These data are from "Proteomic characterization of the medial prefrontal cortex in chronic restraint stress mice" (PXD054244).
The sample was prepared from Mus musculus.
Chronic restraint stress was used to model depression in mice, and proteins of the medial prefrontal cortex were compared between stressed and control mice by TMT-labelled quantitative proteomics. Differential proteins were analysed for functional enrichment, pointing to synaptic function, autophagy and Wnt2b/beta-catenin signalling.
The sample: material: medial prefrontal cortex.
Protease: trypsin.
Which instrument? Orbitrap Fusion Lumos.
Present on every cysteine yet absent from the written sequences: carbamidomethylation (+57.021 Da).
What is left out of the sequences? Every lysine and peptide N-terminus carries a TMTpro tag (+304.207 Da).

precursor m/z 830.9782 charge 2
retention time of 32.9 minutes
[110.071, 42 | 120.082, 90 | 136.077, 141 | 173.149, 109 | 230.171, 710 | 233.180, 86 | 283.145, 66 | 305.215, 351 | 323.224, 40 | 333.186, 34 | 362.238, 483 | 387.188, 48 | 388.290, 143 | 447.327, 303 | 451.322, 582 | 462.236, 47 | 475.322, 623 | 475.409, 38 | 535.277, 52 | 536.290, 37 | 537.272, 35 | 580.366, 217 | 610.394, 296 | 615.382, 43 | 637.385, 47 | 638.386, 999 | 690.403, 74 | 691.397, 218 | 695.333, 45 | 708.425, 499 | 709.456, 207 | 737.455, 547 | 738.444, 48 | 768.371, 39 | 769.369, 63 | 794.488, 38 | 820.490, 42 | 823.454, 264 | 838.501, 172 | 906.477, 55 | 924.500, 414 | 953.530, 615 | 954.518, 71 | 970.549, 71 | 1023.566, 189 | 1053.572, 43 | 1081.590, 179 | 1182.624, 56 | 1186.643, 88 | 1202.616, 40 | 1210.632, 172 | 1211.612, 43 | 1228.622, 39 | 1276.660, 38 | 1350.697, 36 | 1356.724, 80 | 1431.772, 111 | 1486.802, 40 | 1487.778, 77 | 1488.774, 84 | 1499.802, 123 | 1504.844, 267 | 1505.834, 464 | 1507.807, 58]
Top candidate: GLYVTDQEK [confident, 99%]
Modifications: only the fixed ones | Chemical formula: C62[13C]14H123N13[15N]4O23 | Mass error: +5.4 ppm | Bond coverage: 8 of 8 | Protein: Calmodulin-regulated spectrin-associated protein 2 (Camsap2, Q8C1B1) | Location: 111-119 | Observed mass: 1659.942 Da | Stretches of unproven order: none
Peak annotations:
136.08 Y immonium
305.22 whole tag
362.24 b1
447.33 a2
451.32 y1
475.32 b2
580.37 y2
610.39 a3
638.39 b3
691.40 y3-NH3
708.43 y3
709.46 a4
737.46 b4
820.49 b5-H2O
823.45 y4
838.50 b5
924.50 y5
953.53 b6
1023.57 y6
1081.59 b7
1186.64 y7
1210.63 b8